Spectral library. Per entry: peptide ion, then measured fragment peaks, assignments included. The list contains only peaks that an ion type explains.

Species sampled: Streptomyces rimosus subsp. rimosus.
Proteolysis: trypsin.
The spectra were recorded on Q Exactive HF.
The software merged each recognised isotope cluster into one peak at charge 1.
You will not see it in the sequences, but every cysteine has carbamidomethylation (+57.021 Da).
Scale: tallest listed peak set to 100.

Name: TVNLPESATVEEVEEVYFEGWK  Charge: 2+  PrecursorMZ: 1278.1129
201.124, 29 = b(2)+
227.103, 11 = PE internal
314.135, 10 = PES internal
315.167, 90 = b(3)+
390.214, 14 = y(3)+
400.257, 11 = a(4)+
428.251, 14 = b(4)+
519.257, 12 = y(4)+
666.325, 22 = y(5)+
829.388, 39 = y(6)+
928.459, 17 = y(7)+
1057.501, 16 = y(8)+
1285.612, 19 = y(10)+
1414.654, 19 = y(11)+
1543.696, 46 = y(12)+
1642.766, 23 = y(13)+
1743.814, 33 = y(14)+
1814.858, 13 = y(15)+
1901.885, 16 = y(16)+
2127.969, 100 = y(18)+
Probability correct: 99%

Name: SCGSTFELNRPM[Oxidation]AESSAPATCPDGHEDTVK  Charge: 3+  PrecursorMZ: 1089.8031
248.071, 11 = b(2)+
305.092, 5 = b(3)+
749.335, 4 = y(14)++
785.379, 19 = y(7)+
997.458, 37 = y(9)+
1152.513, 13 = b(10)+
1157.492, 17 = y(10)+
1258.547, 19 = y(11)+
1329.571, 7 = y(12)+
1408.621, 5 = y(13)-H2O+
1426.627, 100 = y(13)+
1497.661, 4 = y(14)+
1671.727, 4 = y(16)+
1777.787, 11 = b(17)-CH4SO+
1813.783, 7 = a(17)+
1841.782, 24 = b(17)+
2386.044, 5 = y(22)+
2499.124, 6 = y(23)+
2628.170, 10 = y(24)+
2775.233, 10 = y(25)+
3020.330, 14 = y(28)+
Probability correct: 99%